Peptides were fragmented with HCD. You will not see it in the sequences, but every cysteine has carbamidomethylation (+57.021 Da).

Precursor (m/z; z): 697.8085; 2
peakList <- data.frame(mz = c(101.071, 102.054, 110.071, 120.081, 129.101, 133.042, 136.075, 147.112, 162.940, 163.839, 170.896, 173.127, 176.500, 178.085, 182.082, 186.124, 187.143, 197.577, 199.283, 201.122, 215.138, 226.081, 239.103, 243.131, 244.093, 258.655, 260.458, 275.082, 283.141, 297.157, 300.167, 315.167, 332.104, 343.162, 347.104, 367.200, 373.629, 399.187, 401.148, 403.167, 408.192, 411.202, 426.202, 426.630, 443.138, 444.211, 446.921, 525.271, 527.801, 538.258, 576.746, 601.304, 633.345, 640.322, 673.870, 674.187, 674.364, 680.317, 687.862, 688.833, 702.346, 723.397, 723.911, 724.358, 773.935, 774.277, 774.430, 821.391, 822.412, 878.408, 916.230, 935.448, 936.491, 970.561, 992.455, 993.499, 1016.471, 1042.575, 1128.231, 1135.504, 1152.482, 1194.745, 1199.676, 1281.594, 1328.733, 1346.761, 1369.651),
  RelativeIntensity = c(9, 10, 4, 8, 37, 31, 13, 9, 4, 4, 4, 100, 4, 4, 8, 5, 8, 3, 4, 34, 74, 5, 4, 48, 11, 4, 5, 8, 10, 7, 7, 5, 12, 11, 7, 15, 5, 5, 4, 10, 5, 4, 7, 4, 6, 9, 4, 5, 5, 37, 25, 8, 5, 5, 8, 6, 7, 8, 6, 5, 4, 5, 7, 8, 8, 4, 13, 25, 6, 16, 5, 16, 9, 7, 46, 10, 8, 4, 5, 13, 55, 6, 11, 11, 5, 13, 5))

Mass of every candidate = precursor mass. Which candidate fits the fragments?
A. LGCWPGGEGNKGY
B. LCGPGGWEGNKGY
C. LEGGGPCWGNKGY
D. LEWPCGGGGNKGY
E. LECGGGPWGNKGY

Candidate E. Compare the matched b and y ions: 5 for A, 4 for B, 7 for C, 7 for D and 13 for E.

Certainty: high, 99%
Interpreted peaks: 102.054 = immonium E | 133.042 = immonium C(cam) | 136.075 = immonium Y | 182.082 = y1 | 215.138 = a2 | 239.103 = y2 | 243.131 = b2 | 275.082 = CGG internal | 300.167 = GNK internal | 332.104 = CGGG internal | 367.200 = y3 | 403.167 = b3 | 411.202 = y7(2+) | 538.258 = y5 | 576.746 = y11(2+) | 640.322 = PWGNKG internal | 821.391 = y7 | 878.408 = y8 | 935.448 = y9 | 992.455 = y10 | 1152.482 = y11